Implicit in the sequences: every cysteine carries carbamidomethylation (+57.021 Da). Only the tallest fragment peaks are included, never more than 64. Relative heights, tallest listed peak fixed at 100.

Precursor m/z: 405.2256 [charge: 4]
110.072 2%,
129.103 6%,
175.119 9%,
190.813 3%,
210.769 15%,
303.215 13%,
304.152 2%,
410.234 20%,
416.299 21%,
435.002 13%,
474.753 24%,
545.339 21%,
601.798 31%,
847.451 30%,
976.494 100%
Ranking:
1. DRGPRPPAEPEIKR, good, 90%
Elemental formula: C69H116N24O21 | Intensity explained: 72% | Measured neutral mass: 1616.873 Da
Peaks accounted for: {"y1": 175.12, "y2": 303.22, "y3": 416.30, "y4": 545.34, "b11^2": 601.80, "b8": 847.45, "b9": 976.49}

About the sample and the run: Origin (species): Chlamydomonas reinhardtii. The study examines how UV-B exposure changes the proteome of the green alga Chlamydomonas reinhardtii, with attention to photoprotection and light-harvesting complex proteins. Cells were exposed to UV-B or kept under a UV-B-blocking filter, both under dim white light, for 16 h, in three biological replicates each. The sample: material: cells, membrane-enriched pellet; treatment: UV-B; time: 16 h; medium: High Salt Medium. Peptides were generated by digestion with trypsin. Note that the instrument was Q Exactive HF.